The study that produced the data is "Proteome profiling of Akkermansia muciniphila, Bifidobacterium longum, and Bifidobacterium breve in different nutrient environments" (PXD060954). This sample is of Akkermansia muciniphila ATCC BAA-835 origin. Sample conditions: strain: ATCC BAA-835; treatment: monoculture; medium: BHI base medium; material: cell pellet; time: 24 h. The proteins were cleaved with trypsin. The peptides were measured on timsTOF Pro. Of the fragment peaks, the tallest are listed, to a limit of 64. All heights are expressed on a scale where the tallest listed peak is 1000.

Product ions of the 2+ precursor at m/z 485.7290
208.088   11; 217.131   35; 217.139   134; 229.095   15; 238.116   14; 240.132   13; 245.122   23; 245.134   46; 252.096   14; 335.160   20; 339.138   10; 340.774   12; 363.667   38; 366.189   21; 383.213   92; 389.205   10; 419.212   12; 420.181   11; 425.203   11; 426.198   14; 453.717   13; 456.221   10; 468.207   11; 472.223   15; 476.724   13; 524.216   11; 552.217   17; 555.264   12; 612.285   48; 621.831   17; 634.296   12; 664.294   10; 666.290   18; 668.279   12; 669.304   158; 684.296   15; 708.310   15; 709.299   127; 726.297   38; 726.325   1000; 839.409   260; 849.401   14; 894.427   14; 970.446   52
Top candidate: MLGGGGDHAR (confident)
Modifications: none | Molecular formula: C38H63N15O13S | Theoretical neutral mass: 969.4450 Da | Cleavages seen: 6 of 9 | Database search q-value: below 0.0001 | Neutral mass: 969.443 Da | Residues the ladder does not order: G6-D7, H8-R10
Fragment ions: 726.33 -> y8, 839.41 -> y9, 669.30 -> y7, 217.14 -> a2, 709.30 -> y8-NH3, 383.21 -> y3, 970.45 -> prec, 612.29 -> y6, 245.13 -> b2, 363.67 -> y8^2+, 366.19 -> y3-NH3, 335.16 -> y7^2+, 708.31 -> y8-H2O, 476.72 -> prec-H2O^2+, 555.26 -> y5